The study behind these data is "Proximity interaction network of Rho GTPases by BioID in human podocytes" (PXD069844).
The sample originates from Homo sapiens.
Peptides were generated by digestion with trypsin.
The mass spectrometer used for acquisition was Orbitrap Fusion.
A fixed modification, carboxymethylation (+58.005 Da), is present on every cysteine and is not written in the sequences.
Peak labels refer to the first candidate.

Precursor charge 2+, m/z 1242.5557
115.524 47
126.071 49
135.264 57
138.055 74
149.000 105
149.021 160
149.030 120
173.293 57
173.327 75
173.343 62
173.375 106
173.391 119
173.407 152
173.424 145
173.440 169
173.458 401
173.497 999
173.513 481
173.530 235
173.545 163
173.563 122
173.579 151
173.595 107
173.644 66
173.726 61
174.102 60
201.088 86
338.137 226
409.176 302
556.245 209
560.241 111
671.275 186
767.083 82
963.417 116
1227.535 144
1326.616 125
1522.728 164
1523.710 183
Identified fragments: 963.42 y8, 1227.54 y10 +TY, 1326.62 y11 +V, 1522.73 y13 +PV, 338.14 b3-H2O, 409.18 b4-H2O, 556.25 b5-H2O, 671.28 b6-H2O
Peptide call: EPEAFDWSPVVTYVCDLEGNR (0.60) or anything else (0.40)
Neutral mass: 2483.097 Da